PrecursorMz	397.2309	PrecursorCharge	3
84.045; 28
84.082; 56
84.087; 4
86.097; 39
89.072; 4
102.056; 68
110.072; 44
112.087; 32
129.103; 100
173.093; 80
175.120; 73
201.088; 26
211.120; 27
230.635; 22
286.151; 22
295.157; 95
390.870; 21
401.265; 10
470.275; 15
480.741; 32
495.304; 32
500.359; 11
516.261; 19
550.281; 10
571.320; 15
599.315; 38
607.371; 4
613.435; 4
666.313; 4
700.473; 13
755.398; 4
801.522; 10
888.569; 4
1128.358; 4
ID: AESTTSIKKPK
Reliability: 99%
Modifications: none
Formula: C51H92N14O18
Precursor error: -0.4 ppm
Matched intensity: 49%
Cleavages seen: 4 of 10
Source protein: Bromodomain adjacent to zinc finger domain protein 2B (Baz2b, A2AUY4)
Measured neutral mass: 1188.671 Da
Matched peaks:
| m/z | ion |
|---|---|
| 84.05 | Imm-E-H2O |
| 84.08 | Imm-K-NH3 |
| 86.10 | Imm-L/I |
| 102.06 | Imm-E |
| 129.10 | y1-H2O |
| 173.09 | a2 |
| 201.09 | b2 |
| 401.27 | y7++ |
| 495.30 | y9++ |
| 500.36 | y4 |
| 700.47 | y6 |
| 801.52 | y7 |

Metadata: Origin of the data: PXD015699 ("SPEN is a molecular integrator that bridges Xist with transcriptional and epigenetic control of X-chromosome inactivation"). Sample: Mus musculus. Recorded for this sample: material: nuclear extract; extract: GFP-trap immunoprecipitate. Proteolysis: trypsin. Instrument used: Q Exactive HF-X. Fragmentation used: HCD.